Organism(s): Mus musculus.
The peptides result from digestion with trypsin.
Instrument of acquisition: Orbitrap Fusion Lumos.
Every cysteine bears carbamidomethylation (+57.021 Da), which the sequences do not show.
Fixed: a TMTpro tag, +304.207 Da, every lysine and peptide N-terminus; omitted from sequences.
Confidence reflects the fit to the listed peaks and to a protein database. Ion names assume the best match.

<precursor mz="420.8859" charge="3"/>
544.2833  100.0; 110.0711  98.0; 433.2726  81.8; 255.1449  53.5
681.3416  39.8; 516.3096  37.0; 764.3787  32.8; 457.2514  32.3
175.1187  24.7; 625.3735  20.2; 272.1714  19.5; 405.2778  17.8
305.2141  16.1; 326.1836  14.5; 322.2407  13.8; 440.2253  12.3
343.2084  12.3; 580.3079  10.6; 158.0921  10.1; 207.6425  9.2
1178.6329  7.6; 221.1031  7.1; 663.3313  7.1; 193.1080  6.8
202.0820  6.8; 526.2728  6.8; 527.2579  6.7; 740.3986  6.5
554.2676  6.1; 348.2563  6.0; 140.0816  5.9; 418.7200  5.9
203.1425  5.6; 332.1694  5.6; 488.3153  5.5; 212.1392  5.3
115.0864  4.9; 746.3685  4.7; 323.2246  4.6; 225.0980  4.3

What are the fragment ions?
110.0711 is immonium H; 158.0921 is y1-NH3; 175.1187 is y1; 202.0820 is int. SN; 225.0980 is int. HS; 255.1449 is y2-NH3; 272.1714 is y2; 305.2141 is tag ion; 326.1836 is y3-NH3; 332.1694 is y6-H2O^2; 343.2084 is y3; 405.2778 is a1; 433.2726 is b1; 440.2253 is y4-NH3; 457.2514 is y4; 516.3096 is b2-CH4SO; 526.2728 is y5-H2O; 527.2579 is y5-NH3; 544.2833 is y5; 580.3079 is b2; 663.3313 is y6-H2O; 681.3416 is y6; 740.3986 is b4-CH4SO; 764.3787 is y7-CH4SO

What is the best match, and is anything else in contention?
QM(ox)HSNAPR [99%]

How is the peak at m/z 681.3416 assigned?
The ion y6 accounts for m/z 681.3416: the last 6 residues (HSNAPR), charge 1+.